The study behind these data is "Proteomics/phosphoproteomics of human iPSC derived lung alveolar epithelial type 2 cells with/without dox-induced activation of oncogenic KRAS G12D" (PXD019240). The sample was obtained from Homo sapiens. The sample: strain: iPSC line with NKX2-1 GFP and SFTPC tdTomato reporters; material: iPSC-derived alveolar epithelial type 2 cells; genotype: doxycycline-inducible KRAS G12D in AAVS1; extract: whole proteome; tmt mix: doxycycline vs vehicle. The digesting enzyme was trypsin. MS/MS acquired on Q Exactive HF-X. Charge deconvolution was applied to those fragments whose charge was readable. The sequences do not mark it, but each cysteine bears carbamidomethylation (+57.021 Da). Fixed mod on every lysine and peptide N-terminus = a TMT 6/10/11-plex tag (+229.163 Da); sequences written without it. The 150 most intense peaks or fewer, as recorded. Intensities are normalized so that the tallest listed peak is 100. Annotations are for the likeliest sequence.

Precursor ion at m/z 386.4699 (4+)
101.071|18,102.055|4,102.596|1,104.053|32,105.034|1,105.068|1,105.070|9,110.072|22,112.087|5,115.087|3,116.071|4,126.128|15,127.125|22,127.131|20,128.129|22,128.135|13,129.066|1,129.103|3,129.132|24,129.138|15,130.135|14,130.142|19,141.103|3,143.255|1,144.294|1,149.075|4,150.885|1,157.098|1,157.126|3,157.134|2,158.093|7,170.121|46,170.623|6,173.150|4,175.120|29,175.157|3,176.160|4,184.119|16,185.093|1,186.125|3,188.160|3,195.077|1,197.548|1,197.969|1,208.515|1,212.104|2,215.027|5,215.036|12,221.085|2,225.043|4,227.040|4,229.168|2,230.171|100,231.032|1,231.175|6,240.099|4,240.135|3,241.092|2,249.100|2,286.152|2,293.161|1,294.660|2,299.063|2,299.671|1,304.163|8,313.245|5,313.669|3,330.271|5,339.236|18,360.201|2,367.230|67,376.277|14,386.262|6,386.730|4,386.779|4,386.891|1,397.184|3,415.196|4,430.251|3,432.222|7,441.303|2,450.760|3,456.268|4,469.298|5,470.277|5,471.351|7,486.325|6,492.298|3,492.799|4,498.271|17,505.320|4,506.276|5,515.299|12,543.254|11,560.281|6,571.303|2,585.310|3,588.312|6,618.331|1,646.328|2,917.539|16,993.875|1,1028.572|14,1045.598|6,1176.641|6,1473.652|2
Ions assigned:
| m/z | ion |
|---|---|
| 101.071 | imm Q |
| 102.055 | imm E |
| 104.053 | imm M |
| 110.072 | imm H |
| 112.087 | imm R-NH3 |
| 126.128 | tag reporter |
| 127.125 | tag reporter |
| 127.131 | tag reporter |
| 128.129 | tag reporter |
| 128.135 | tag reporter |
| 129.132 | tag reporter |
| 129.138 | tag reporter |
| 130.135 | tag reporter |
| 130.142 | tag reporter |
| 158.093 | y1-NH3 |
| 175.120 | y1 |
| 184.119 | b1^2 |
| 230.171 | cleaved tag |
| 231.175 | cleaved tag iso1 |
| 286.152 | y2-H2O |
| 304.163 | y2 |
| 313.669 | b3^2 |
| 339.236 | a1 |
| 367.230 | b1 |
| 415.196 | y3-NH3 |
| 432.222 | y3 |
| 450.760 | y5-NH3^2 |
| 470.277 | a2 |
| 486.325 | int(QK) |
| 492.298 | b4^2 |
| 492.799 | b4^2 iso1 |
| 498.271 | b2 |
| 543.254 | y4-NH3 |
| 560.281 | y4 |
| 917.539 | y5 |
| 1028.572 | y6-NH3 |
| 1045.598 | y6 |
| 1176.641 | y7 |
Peptide matches:
1) HMQKQQER, probability 99%
Chemical formula: C59[13C]8H113N19[15N]2O18S; Monoisotopic mass: 1541.8502 Da; Precursor error: +0.2 ppm; Matched intensity: 69%; Bonds covered: 7 of 7; Protein's organism: Homo sapiens; Residues the ladder does not order: none